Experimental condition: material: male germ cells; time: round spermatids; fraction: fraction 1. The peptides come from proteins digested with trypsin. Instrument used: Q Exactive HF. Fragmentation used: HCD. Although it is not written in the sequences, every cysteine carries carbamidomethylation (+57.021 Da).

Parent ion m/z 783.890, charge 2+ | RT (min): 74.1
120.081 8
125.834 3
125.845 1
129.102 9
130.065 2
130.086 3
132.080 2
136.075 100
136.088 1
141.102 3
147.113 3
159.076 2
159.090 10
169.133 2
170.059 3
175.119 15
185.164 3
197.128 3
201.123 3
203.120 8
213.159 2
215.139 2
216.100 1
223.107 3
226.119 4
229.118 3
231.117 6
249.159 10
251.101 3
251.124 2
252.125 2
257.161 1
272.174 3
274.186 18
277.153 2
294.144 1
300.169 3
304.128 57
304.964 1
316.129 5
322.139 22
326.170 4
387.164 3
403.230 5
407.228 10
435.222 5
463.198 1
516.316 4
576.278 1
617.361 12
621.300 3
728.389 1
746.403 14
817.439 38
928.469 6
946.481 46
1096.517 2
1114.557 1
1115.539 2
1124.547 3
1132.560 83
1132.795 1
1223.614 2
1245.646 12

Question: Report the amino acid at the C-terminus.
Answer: R, arginine.

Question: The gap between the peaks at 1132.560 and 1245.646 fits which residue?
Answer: A difference of 113.086 is observed; it matches leucine or isoleucine (L/I), residue mass 113.084.

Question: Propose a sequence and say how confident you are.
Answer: ASYIWEAETLEVR, very high

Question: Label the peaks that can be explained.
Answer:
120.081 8 ?
125.834 3 ?
125.845 1 ?
129.102 9 ?
130.065 2 ?
130.086 3 ?
132.080 2 ?
136.075 100 Y immonium
136.088 1 ?
141.102 3 ?
147.113 3 ?
159.076 2 b2
159.090 10 W immonium
169.133 2 ?
170.059 3 ?
175.119 15 y1
185.164 3 ?
197.128 3 TL-H2O internal
201.123 3 EV-CO internal
203.120 8 ?
213.159 2 ?
215.139 2 TL internal
216.100 1 ?
223.107 3 SY-CO internal
226.119 4 ?
229.118 3 EV internal
231.117 6 ?
249.159 10 YI-CO internal
251.101 3 SY internal
251.124 2 ?
252.125 2 ?
257.161 1 y2-NH3
272.174 3 IW-CO internal
274.186 18 y2
277.153 2 YI internal
294.144 1 a3
300.169 3 IW internal
304.128 57 b3-H2O
304.964 1 ?
316.129 5 WE internal
322.139 22 b3
326.170 4 ?
387.164 3 WEA internal
403.230 5 y3
407.228 10 a4
435.222 5 b4
463.198 1 ?
516.316 4 y4
576.278 1 ?
617.361 12 y5
621.300 3 b5
728.389 1 y6-H2O
746.403 14 y6
817.439 38 y7
928.469 6 y8-H2O
946.481 46 y8
1096.517 2 ?
1114.557 1 y9-H2O
1115.539 2 y9-NH3
1124.547 3 ?
1132.560 83 y9
1132.795 1 ?
1223.614 2 ?
1245.646 12 y10

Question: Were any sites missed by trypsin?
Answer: Missed cleavages: none.

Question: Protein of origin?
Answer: Dynein axonemal assembly factor 6 (Dnaaf6, Q3KNI6), residues 194 to 206.

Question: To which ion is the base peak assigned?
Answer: Ion Y immonium is the peak at m/z 136.075: the immonium ion of tyrosine.

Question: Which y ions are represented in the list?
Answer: y1, y2, y3, y4, y5, y6, y7, y8, y9 and y10.